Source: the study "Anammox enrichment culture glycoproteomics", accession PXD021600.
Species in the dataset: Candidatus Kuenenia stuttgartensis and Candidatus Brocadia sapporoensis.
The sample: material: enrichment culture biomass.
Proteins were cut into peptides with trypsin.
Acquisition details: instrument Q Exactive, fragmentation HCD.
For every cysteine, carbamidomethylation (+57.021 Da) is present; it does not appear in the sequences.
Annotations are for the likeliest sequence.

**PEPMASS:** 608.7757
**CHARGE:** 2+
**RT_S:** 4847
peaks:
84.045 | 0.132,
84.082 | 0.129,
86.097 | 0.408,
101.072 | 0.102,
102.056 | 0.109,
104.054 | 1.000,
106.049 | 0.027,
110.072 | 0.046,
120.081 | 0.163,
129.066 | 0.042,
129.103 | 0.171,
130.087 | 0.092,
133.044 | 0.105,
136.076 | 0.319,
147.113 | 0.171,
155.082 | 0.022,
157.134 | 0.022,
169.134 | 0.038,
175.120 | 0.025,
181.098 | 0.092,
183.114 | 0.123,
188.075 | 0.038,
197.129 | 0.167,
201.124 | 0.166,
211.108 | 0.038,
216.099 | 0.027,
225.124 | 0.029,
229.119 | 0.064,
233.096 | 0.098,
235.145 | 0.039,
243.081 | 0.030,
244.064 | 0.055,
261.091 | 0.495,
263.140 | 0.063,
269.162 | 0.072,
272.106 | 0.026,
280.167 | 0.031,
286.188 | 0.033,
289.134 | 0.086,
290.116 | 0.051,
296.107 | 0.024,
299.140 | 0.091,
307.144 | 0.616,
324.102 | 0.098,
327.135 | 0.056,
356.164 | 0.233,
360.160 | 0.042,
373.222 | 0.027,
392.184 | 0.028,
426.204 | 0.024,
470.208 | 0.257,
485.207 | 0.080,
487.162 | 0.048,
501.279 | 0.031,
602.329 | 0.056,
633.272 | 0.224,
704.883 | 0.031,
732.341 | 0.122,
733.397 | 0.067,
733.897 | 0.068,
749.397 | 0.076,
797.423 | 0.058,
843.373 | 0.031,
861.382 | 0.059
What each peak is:
y1: 147.113
y2: 307.144
y3: 470.208
y4: 633.272
y5: 732.341
y6: 861.382
b2: 225.124
b3: 356.164
b4: 485.207
y1-H2O: 129.103
y1-NH3: 130.087
y2-H2O: 289.134
y2-NH3: 290.116
y6-H2O: 843.373
a1: 84.045
a2: 197.129
int(EV-CO): 201.124
int(EV-H2O): 211.108
int(EV): 229.119
int(ME-CO): 233.096
int(VY-CO): 235.145
int(ME-H2O): 243.081
int(ME): 261.091
int(VY): 263.140
int(YC-CO): 296.107
int(YY-CO): 299.140
int(YC): 324.102
int(YY): 327.135
int(MEV): 360.160
int(EVY): 392.184
int(VYY): 426.204
int(YYC): 487.162
immonium K-NH3: 84.082
immonium L/I: 86.097
immonium Q: 101.072
immonium E: 102.056
immonium M: 104.054
immonium C(cam): 133.044
immonium Y: 136.076
Leading candidate: [Gln->pyro-Glu]-QIMEVYYCK
Est. probability: 99%
Modifications: cyclisation to pyroglutamate on the N-terminus
Calculated mass: 1215.5304 Da
Mass error: +5.3 ppm
Matched intensity: 82%
Backbone bonds with an ion: 7 of 8
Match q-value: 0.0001
Protein match: Uncharacterized protein (KsCSTR_28180, Q1Q0T5)
Residues: 34-42
Species: Kuenenia stuttgartiensis
Neutral mass: 1215.537 Da
Order not shown by the fragments: Q1-I2